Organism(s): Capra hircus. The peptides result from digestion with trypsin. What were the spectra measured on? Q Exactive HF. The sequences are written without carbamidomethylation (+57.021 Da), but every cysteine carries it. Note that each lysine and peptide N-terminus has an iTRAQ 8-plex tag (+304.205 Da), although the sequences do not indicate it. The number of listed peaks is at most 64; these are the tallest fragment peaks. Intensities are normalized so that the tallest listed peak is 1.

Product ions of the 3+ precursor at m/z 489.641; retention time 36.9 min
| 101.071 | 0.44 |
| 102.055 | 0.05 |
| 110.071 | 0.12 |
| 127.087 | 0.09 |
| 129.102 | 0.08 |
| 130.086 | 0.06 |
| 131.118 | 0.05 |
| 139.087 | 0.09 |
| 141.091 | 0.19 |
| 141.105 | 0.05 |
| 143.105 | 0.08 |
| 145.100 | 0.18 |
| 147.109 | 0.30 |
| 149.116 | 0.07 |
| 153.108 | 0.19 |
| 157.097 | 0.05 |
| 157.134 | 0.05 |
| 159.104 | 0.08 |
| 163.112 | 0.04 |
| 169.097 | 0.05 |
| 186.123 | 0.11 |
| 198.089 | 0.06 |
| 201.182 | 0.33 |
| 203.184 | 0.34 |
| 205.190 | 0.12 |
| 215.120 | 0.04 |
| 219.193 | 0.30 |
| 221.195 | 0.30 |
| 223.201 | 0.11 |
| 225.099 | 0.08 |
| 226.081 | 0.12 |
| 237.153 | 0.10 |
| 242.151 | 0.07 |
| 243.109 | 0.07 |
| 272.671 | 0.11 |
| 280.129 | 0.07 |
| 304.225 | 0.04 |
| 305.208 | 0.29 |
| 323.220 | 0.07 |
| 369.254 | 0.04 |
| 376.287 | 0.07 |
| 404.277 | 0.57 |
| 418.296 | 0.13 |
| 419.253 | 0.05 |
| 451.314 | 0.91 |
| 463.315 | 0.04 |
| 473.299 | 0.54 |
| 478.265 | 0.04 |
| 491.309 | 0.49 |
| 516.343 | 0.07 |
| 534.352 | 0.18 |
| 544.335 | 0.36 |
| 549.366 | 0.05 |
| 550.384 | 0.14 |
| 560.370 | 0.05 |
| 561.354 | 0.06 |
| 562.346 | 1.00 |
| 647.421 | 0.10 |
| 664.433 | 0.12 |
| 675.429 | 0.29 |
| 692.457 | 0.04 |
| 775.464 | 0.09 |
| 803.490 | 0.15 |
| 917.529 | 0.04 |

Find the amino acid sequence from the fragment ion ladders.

The 3+ precursor ion, m/z 489.641, has neutral mass 1465.901 Da.

Here is the y series, read from the C-terminus and starting from water plus a proton (19.018):
y1 451.314: +432.296 = K(+304.21)
y2 550.384: +99.070 = V
y3 664.433: +114.049 = N
Interval from the last y ion to the full peptide (MH+): 802.48 = a gap that this step does not resolve

Reading the b ions from the N-terminus, with a proton (1.007) as the start:
b1 404.277: +403.270 = V with the terminal +304.21
b2 491.309: +87.032 = S
b3 562.346: +71.037 = A
b4 675.429: +113.083 = L/I
b5 803.490: +128.061 = Q
b6 917.529: +114.039 = N
Mass difference, last b ion to MH+ minus H2O: 531.37 = possibly K(+304.21) + V

Peptide matched to the spectrum: VSALQNVK, computed mass 1465.908 Da. The steps do not tell L from I, so the letters chosen there are not shown by the ladders.

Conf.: 0.99
Peak identities: 562.346 b3; 451.314 y1; 404.277 b1; 473.299 b2-18; 491.309 b2; 101.071 immonium Q; 544.335 b3-18; 305.208 tag ion; 675.429 b4; 534.352 a3; 803.490 b5; 550.384 y2; 664.433 y3; 775.464 y4-17; 243.109 internal QN; 376.287 a1; 917.529 b6; 463.315 a2